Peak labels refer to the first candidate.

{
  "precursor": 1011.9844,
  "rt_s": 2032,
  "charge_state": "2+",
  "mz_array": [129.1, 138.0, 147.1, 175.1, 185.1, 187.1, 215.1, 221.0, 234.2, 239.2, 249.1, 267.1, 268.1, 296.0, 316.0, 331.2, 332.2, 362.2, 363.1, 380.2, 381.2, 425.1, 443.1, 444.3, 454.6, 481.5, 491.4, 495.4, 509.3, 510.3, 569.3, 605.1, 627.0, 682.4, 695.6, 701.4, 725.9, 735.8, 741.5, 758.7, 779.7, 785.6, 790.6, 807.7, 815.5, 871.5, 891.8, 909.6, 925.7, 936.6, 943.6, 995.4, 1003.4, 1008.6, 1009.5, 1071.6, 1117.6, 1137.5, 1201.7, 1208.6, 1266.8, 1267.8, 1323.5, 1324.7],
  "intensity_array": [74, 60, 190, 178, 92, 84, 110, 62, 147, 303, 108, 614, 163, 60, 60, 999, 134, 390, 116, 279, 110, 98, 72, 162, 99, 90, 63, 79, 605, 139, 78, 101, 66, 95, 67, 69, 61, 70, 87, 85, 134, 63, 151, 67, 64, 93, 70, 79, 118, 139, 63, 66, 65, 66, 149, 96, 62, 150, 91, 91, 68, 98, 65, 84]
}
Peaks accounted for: 147.1 -> y1, 234.2 -> y2, 331.2 -> y3, 444.3 -> y4, 815.5 -> y7, 1201.7 -> y11, 943.6 -> y17++, 267.1 -> b2, 380.2 -> b3, 509.3 -> b4, 909.6 -> b8, 1008.6 -> b9, 1137.5 -> b10, 569.3 -> b10++, 1208.6 -> b11, 1323.5 -> b12, 790.6 -> b14++, 129.1 -> y1-H2O, 682.4 -> y6-H2O, 249.1 -> b2-H2O, 362.2 -> b3-H2O, 239.2 -> a2, 363.1 -> b3-H2O iso1, 510.3 -> b4 iso1
Suggested sequence: HEIEPSESVEADQQIPSK
Confidence: high
PTMs: none
Molecular formula: C85H135N23O34
Mass error: +0.0 ppm
Intensity explained: 59%
Backbone bonds with an ion: 14 of 17
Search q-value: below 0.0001
From protein: Multifunctional 2-oxoglutarate metabolism enzyme (kgd, A0R2B1)
Residues: 813-830
Protein's organism: Mycolicibacterium smegmatis
Observed mass: 2021.954 Da
Residues the ladder does not order: P5-E7

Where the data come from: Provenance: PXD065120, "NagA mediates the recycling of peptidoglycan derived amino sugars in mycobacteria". The sample was prepared from Mycolicibacterium smegmatis. Conditions of this sample: material: whole cells; medium: Middlebrook 7H9; time: mid-exponential phase (OD600 0.8); genotype: wild type. Digestion protease: trypsin. Measurements were performed with Orbitrap Fusion as the instrument. Fragment tolerance: 0.5 m/z.